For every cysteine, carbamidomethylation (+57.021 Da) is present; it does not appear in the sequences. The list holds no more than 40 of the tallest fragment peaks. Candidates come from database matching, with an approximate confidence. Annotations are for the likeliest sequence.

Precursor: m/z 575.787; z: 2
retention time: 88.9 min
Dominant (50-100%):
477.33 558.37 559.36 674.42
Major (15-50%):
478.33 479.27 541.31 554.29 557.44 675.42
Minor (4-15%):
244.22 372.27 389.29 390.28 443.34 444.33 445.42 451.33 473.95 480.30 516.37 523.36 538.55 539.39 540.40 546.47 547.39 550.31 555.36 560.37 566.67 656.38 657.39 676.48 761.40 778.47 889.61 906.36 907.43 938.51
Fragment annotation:
- y3, 390.28
- y7, 778.47
- y8, 906.36
- b7, 761.40
- y2-H2O, 244.22
- y3-H2O, 372.27
- precursor-H2O^2+, 566.67
Best candidate: DEQAFLGKDK
Estimated confidence: good, 90%
Mods: none
Elemental formula: C50H79N13O18
Bonds covered: 3 of 9
Protein match: Consortin (CNST, Q6PJW8)
Location: 97-106
Organism: Homo sapiens

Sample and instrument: Taxon: Homo sapiens. Recorded for this sample: material: carotid atherosclerotic plaque tissue; clinical group: carotid atherosclerosis; method: SDS-PAGE in-gel tryptic digest, label-free LC-MS/MS; fraction: gel band 22. Digestion protease: trypsin. Which fragmentation method? CID. Fragment masses are of low resolution, good to about 0.5 m/z.